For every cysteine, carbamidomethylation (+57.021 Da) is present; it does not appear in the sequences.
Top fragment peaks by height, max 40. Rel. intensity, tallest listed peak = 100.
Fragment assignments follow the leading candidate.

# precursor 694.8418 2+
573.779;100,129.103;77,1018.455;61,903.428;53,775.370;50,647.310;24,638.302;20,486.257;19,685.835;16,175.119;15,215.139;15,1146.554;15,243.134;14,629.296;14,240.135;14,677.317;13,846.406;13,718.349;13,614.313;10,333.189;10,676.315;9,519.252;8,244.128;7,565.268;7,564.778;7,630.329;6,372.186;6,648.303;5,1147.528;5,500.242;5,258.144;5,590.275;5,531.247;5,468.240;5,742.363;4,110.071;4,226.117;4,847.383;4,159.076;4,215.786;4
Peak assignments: y1+ +R 175.12 | y3+ +GT 333.19 | y5+ +GE 519.25 | y7+ +GA 647.31 | y8+ +A 718.35 | y9+ +G 775.37 | y10+ +A 846.41 | y11+ +G 903.43 | y12+ +D 1018.46 | y13+ +K 1146.55 | y13++ 573.78 | y14++ +E 638.30 | b2+ +LE 243.13 | b4+ +KD 486.26 | b6+ +GA 614.31 | y7-H2O+ 629.30 | y13-H2O++ 564.78 | y13-NH3++ 565.27 | a2+ 215.14 | precursor-H2O++ 685.84 | internal GT 159.08 | internal EK-H2O 240.14 | internal KD 244.13 | internal EK 258.14 | internal KDGA 372.19
First choice: LEKDGAGAGAGEGTR
How sure: high
Next best: nothing close
Mods: none
Molecular formula: C55H93N19O23
Calculated monoisotopic mass: 1387.6692 Da
Precursor mass error: -0.1 ppm
Bond coverage: 11 of 14
Taxon: Ectocarpus siliculosus
Observed mass: 1387.669 Da
Order not shown by the fragments: G9-A10, G11-E12, G13-T14

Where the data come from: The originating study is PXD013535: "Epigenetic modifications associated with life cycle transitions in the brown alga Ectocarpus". organism=Ectocarpus siliculosus. Experimental condition: strain: Ec32; material: histones from isolated nuclei; extract: acid-extracted histones, SDS-PAGE gel band, protease digest. The peptides come from proteins digested with trypsin. Instrument = Q Exactive HF-X; fragmentation = HCD.